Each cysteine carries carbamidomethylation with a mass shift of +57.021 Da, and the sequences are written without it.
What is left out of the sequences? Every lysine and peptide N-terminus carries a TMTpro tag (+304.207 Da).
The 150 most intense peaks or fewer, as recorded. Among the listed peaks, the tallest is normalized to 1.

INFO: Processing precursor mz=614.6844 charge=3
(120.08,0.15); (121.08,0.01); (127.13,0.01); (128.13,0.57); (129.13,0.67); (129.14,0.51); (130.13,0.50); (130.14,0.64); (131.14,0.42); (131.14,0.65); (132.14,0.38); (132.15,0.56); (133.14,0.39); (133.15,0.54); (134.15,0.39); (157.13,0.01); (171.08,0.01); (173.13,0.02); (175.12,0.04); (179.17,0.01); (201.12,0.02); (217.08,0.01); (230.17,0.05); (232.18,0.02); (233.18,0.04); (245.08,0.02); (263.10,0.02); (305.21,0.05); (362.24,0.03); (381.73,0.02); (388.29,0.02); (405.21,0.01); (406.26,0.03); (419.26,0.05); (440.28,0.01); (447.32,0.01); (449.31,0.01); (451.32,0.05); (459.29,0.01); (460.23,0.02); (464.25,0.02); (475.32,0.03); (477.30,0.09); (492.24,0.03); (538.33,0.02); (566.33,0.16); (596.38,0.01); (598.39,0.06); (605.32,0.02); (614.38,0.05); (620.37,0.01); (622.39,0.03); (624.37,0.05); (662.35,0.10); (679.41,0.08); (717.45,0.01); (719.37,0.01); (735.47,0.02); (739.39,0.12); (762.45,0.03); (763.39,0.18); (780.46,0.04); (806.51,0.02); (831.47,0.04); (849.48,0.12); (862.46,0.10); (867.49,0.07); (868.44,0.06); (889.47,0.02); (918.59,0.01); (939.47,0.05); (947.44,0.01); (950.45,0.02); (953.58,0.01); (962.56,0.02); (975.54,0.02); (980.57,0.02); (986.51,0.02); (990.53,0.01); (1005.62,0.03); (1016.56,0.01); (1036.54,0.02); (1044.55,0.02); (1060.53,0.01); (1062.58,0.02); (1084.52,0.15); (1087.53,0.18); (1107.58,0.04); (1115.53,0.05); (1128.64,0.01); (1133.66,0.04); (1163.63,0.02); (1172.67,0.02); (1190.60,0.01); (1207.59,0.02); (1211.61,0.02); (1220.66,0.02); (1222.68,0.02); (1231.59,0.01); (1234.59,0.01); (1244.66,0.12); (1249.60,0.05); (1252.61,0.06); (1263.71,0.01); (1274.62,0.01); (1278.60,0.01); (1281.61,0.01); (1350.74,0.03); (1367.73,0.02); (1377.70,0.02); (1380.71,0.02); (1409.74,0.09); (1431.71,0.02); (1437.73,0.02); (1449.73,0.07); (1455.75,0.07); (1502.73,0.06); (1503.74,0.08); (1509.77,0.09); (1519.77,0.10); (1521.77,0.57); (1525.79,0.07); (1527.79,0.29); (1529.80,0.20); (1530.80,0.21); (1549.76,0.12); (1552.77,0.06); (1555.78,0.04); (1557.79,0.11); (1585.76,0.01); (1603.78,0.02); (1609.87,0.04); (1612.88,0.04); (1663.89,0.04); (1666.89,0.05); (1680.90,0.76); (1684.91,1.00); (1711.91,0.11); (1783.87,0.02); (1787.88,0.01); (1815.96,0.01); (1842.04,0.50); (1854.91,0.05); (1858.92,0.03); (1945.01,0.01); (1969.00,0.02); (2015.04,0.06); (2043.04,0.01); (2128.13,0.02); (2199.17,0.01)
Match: NFLTSLVTGLSTER (prob. 90%)
Calculated monoisotopic mass: 1841.0219 Da | Share of listed intensity explained: 51% | Precursor neutral mass: 1841.031 Da | Order not shown by the fragments: T12-E13
Peak annotations: 120.08 is immonium F, 121.08 is immonium F isotope, 127.13 is reporter ion, 128.13 is reporter ion, 129.13 is reporter ion, 129.14 is reporter ion, 130.13 is reporter ion, 130.14 is reporter ion, 131.14 is reporter ion, 131.14 is reporter ion, 132.14 is reporter ion, 132.15 is reporter ion, 133.14 is reporter ion, 133.15 is reporter ion, 134.15 is reporter ion, 175.12 is y(1), 305.21 is whole tag, 405.21 is y(3), 419.26 is b(1), 492.24 is y(4), 538.33 is a(2), 566.33 is b(2), 605.32 is y(5), 662.35 is y(6), 679.41 is b(3), 762.45 is b(4)-18, 763.39 is y(7), 780.46 is b(4), 849.48 is b(5)-18, 862.46 is y(8), 867.49 is b(5), 962.56 is b(6)-18, 975.54 is y(9), 980.57 is b(6), 1062.58 is y(10), 1163.63 is y(11)

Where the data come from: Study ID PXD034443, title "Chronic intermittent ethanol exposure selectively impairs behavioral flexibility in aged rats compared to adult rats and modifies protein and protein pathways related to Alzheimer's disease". In terms of species, the sample is from Rattus norvegicus. Proteins were digested with trypsin. The spectra were recorded on Q Exactive HF.